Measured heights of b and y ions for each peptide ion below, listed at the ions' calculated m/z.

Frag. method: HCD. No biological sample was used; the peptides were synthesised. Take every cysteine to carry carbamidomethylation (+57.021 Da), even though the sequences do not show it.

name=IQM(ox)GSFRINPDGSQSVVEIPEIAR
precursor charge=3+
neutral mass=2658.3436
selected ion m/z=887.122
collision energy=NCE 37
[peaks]
175.119  360 y1
242.150  367 b2
246.156  79 y2
359.240  222 y3
585.336  918 y5
698.420  520 y6
827.462  648 y7
836.408  84 b7
926.531  999 y8
1025.599  255 y9
1063.535  179 b9
1112.631  451 y10
1275.615  84 b11
1327.722  58 y12
1384.743  78 y13

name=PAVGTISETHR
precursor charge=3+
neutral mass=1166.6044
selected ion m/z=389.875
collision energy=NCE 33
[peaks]
169.097  410 b2
175.119  366 y1
207.116  77 y3^2
268.166  162 b3
312.178  174 y2
315.154  72 y5^2
325.187  135 b4
413.226  512 y3
426.235  221 b5
450.730  57 y8^2
542.268  309 y4
629.300  999 y5
742.384  135 y6
900.453  282 y8

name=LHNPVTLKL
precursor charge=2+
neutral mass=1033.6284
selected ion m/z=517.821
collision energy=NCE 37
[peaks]
132.102  44 y1
251.150  999 b2
260.197  294 y2
331.685  18 b6^2
365.193  419 b3
373.281  50 y3
461.279  65 y8^2
462.246  25 b4
474.329  103 y4
561.314  57 b5
573.397  20 y5
662.362  84 b6
670.450  127 y6
775.446  23 b7
784.493  90 y7

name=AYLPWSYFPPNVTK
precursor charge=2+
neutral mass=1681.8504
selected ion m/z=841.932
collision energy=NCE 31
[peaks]
147.113  25 y1
235.108  341 b2
248.160  63 y2
347.229  18 y3
348.192  27 b3
445.245  8 b4
461.272  15 y4
558.325  83 y5
631.324  5 b5
655.377  999 y6
668.340  143 y11^2
718.356  15 b6
724.882  25 y12^2
802.446  220 y7
881.419  5 b7
965.509  125 y8
1028.488  6 b8
1052.541  387 y9
1238.620  107 y10
1335.673  234 y11
1448.757  15 y12

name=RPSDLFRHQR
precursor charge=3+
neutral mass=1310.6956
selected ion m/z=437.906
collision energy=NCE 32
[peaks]
175.119  320 y1
220.622  74 y3^2
254.161  27 b2
298.672  18 y4^2
303.178  92 y2
341.193  23 b3
372.207  19 y5^2
428.749  999 y6^2
436.741  122 b7^2
440.236  258 y3
456.220  612 b4
486.262  40 y7^2
505.270  104 b8^2
529.778  106 y8^2
569.299  285 b9^2
569.304  285 b5
578.305  766 y9^2
716.373  62 b6
872.474  9 b7

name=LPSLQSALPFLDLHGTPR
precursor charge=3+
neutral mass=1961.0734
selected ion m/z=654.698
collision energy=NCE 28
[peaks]
175.119  105 y1
211.144  335 b2
272.172  121 y2
284.154  251 y5^2
298.176  293 b3
340.696  368 y6^2
411.260  162 b4
430.241  381 y4
567.300  374 y5
576.812  999 y10^2
633.354  251 y11^2
668.872  132 y12^2
680.384  146 y6
697.388  207 b7
712.388  400 y13^2
776.418  408 y14^2
795.411  262 y7
795.438  262 b15^2
810.472  338 b8
876.476  306 y16^2
908.495  158 y8
925.002  201 y17^2
1152.616  544 y10
1282.704  130 b12